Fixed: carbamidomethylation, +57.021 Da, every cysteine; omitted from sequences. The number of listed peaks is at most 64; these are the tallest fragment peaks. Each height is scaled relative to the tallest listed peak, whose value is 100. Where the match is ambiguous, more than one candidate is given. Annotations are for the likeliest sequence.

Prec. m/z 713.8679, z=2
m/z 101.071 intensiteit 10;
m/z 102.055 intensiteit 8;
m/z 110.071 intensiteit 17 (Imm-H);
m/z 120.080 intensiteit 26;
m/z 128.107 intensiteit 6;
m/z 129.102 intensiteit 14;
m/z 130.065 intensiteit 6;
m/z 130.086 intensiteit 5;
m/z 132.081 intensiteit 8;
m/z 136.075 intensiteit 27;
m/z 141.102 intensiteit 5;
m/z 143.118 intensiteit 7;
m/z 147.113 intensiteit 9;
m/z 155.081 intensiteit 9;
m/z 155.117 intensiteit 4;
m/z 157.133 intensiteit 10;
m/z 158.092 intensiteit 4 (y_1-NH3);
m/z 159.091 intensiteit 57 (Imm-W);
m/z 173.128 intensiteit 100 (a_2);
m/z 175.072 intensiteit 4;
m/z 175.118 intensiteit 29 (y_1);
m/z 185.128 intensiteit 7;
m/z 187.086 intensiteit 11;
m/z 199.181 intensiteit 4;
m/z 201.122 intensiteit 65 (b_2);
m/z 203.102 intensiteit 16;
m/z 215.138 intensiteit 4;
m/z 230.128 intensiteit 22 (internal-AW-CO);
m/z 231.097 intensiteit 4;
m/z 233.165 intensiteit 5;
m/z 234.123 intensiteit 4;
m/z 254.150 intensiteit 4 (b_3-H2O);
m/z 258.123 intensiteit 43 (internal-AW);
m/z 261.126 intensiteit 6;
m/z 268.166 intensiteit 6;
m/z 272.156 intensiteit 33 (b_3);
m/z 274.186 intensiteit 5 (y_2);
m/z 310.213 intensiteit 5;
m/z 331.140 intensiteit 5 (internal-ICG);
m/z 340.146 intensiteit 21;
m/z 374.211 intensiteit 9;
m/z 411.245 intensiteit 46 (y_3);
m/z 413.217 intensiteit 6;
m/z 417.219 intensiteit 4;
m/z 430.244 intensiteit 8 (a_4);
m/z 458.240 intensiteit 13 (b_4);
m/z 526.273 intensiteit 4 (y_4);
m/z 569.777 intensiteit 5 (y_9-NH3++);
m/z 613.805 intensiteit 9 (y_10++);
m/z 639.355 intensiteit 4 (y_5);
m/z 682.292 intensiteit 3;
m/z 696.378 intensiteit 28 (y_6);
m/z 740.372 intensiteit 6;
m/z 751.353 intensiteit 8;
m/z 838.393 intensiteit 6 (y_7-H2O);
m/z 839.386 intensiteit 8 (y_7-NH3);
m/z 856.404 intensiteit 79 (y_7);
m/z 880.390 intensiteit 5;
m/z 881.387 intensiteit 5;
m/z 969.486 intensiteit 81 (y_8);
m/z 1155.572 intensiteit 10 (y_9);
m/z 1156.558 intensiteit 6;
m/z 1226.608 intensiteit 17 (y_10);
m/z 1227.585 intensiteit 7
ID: TVAWICGLDHVR, probability 99%
Modified residues: only the fixed ones
Chemical formula: C63H99N19O17S
Calculated mass: 1425.7187 Da
Explained intensity: 69%
Residues the ladder does not order: T1-V2

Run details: Proteolysis was carried out with trypsin. Recorded on Q Exactive. Multiply charged fragments may be listed at their singly charged m/z, since the data were charge-deconvoluted.